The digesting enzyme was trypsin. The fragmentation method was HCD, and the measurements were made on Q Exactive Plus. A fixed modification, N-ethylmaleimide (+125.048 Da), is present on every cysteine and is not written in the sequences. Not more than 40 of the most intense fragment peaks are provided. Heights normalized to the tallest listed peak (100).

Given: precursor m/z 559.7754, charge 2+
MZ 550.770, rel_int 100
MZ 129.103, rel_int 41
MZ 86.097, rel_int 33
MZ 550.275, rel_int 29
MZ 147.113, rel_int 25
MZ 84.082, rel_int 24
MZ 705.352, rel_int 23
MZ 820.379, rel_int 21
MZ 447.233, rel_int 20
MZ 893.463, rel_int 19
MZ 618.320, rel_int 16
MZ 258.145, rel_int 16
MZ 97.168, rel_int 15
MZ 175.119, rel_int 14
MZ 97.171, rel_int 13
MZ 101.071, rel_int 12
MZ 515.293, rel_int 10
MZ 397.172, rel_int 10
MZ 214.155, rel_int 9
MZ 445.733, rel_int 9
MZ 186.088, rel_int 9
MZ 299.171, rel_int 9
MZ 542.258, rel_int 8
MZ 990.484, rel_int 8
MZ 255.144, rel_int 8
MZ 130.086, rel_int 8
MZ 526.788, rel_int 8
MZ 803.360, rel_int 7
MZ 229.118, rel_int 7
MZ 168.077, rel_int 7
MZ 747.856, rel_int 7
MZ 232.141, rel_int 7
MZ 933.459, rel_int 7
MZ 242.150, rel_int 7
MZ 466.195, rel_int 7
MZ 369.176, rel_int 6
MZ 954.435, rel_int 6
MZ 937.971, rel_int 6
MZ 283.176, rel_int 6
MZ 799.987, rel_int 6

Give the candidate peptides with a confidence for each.
QGLDSSQQQK, near certain, 99%

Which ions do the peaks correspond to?
m/z 84.08: imm K-17
m/z 86.10: imm L/I
m/z 101.07: a1
m/z 129.10: y1-18
m/z 130.09: y1-17
m/z 147.11: y1
m/z 168.08: b2-18
m/z 186.09: b2
m/z 229.12: int(LD)
m/z 258.15: y2-17
m/z 299.17: b3
m/z 397.17: b4-17
m/z 550.77: precursor-18^2
m/z 618.32: y5
m/z 705.35: y6
m/z 803.36: y7-17
m/z 820.38: y7
m/z 933.46: y8
m/z 954.44: b9-18
m/z 990.48: y9

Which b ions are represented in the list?
b2 and b3.